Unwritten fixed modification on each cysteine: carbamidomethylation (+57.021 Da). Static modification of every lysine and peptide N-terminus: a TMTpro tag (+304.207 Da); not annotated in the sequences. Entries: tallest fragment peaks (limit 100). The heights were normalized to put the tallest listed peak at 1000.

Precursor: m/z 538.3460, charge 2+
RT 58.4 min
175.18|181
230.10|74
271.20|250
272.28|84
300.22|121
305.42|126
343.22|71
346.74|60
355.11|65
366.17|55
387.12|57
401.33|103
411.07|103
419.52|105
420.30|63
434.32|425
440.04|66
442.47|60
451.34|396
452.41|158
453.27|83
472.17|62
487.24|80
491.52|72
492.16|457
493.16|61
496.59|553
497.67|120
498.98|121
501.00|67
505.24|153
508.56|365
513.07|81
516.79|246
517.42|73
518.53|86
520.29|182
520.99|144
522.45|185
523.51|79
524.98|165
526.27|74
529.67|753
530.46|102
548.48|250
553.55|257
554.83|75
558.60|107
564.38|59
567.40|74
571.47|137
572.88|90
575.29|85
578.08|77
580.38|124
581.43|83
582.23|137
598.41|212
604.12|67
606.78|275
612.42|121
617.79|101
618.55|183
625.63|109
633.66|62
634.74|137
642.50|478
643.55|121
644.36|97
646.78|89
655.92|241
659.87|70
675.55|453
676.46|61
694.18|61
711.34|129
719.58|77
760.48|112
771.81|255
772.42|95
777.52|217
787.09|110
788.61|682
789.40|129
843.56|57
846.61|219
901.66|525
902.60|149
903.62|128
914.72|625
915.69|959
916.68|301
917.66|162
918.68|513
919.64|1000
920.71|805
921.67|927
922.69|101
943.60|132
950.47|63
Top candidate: EALGLLR, probability 95%
Modifications: only the fixed ones; Molecular formula: C42[13C]7H87N11[15N]2O13; Precursor mass error: +4.9 ppm; Cleavages seen: 6 of 6; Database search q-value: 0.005; From protein: Zinc finger protein 444 (ZNF444, Q8N0Y2); Position in protein: 36-42; Stretches of unproven order: none
Peak labels: y1 175.18 | y3 401.33 | y5 571.47 | y6 642.50 | b1 434.32 | b2 505.24 | b3 618.55 | b4 675.55 | b5 788.61 | b6 901.66 | p-H2O++ 529.67 | y6 isotope 643.55 | b4 isotope 676.46 | b6 isotope 902.60

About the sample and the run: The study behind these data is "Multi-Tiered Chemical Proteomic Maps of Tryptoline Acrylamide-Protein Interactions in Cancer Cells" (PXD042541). Material from Homo sapiens was analysed. Experimental condition: strain: Ramos; material: cells. Proteins were proteolysed with trypsin. Fragmentation used: CID. MS2 resolution: low (0.5 m/z tolerance).